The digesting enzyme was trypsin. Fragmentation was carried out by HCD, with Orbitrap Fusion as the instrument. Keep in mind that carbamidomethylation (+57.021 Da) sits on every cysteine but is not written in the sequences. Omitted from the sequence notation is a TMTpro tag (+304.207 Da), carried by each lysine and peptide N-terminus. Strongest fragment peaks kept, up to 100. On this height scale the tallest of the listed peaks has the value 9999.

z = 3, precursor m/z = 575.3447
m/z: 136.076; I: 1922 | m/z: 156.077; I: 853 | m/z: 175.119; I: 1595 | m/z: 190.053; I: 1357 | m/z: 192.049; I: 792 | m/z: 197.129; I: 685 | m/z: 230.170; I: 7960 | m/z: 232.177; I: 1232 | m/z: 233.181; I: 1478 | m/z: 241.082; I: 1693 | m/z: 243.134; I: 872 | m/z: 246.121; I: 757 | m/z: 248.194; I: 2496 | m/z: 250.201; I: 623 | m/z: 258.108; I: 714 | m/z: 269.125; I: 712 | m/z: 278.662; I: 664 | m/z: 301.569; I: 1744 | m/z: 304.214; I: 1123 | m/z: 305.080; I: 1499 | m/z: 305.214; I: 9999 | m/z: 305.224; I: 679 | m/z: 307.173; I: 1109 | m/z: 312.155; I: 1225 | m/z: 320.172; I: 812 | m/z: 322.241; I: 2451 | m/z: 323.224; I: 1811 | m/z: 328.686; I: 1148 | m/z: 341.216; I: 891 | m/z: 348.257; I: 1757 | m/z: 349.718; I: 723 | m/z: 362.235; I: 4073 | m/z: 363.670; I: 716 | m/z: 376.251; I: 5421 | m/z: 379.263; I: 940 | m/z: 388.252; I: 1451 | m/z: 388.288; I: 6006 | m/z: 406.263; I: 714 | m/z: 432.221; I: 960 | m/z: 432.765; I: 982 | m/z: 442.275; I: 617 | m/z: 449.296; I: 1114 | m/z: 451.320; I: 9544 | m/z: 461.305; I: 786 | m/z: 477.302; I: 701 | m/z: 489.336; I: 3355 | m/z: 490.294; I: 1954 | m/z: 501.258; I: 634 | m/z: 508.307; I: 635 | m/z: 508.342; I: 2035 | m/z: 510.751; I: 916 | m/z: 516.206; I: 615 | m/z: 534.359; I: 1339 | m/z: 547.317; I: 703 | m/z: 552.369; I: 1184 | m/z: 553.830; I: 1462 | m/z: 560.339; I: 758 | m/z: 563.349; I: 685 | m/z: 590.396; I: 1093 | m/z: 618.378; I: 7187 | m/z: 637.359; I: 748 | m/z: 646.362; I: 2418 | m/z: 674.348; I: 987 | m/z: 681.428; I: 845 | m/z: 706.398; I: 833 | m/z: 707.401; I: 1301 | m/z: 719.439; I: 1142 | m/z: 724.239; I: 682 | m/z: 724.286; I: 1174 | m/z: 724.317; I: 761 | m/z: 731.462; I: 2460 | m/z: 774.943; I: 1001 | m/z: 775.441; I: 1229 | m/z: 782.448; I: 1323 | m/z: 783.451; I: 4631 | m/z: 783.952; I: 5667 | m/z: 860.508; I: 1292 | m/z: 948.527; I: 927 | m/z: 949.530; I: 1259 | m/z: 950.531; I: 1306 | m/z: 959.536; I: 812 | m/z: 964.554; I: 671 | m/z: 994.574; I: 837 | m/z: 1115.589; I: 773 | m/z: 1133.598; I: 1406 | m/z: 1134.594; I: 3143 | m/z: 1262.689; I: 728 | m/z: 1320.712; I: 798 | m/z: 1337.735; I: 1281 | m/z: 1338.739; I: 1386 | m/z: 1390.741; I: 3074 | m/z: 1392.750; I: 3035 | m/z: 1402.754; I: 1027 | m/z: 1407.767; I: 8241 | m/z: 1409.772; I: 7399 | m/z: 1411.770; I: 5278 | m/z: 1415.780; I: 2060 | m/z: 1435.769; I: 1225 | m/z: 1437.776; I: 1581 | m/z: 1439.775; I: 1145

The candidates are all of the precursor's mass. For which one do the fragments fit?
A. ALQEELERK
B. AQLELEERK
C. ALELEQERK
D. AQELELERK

C.

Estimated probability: 99%
Interpreted peaks: 451.320 -> y1+; 304.214 -> y2++; 432.765 -> y4++; 553.830 -> y6++; 376.251 -> b1+; 489.336 -> b2+; 618.378 -> b3+; 731.462 -> b4+; 860.508 -> b5+; 637.359 -> b8++; 590.396 -> y2-NH3+; 719.439 -> y3-NH3+; 348.257 -> a1+; 305.214 -> tag ion